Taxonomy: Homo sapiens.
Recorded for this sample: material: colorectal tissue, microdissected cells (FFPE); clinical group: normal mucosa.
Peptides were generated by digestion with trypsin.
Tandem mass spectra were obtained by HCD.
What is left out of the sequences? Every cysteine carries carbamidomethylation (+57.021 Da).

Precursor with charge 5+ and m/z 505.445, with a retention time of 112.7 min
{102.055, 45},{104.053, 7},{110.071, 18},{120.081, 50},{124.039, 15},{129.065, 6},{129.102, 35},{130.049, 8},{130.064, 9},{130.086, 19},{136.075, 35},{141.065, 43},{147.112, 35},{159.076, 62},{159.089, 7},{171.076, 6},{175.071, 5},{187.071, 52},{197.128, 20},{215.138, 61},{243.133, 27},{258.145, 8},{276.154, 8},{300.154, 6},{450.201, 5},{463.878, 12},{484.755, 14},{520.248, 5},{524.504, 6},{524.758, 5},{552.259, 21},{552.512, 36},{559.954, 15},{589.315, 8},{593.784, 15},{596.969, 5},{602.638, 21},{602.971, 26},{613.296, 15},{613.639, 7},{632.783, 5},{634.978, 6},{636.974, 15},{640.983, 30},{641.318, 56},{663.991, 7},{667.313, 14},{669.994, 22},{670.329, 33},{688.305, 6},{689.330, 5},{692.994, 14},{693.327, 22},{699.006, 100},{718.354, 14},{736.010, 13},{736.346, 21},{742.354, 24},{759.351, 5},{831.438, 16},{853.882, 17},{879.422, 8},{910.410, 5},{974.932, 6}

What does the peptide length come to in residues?
Length: 22 residues.

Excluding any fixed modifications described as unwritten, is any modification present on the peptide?
No, there is none to report.

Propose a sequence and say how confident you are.
1. GELESSDQVREHTSHLEAELEK 0.99

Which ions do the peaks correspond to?
102.055 → immonium E
110.071 → immonium H
129.102 → y1-H2O
130.086 → y1-NH3
147.112 → y1
159.076 → a2
187.071 → b2
258.145 → y2-H2O
276.154 → y2
300.154 → b3
484.755 → y8^2+
559.954 → y14^3+
589.315 → y5
602.638 → y15^3+
602.971 → y15^3+ isotope
640.983 → y16^3+
641.318 → y16^3+ isotope
669.994 → y17^3+
670.329 → y17^3+ isotope
699.006 → y18^3+
718.354 → y6
831.438 → y7

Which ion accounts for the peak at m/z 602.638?
The ion at m/z 602.638 is y15^3+, corresponding to the last 15 residues (QVREHTSHLEAELEK), charge 3+.

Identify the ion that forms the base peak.
The identity of the m/z 699.006 peak is y18^3+: the last 18 residues (SSDQVREHTSHLEAELEK), charge 3+.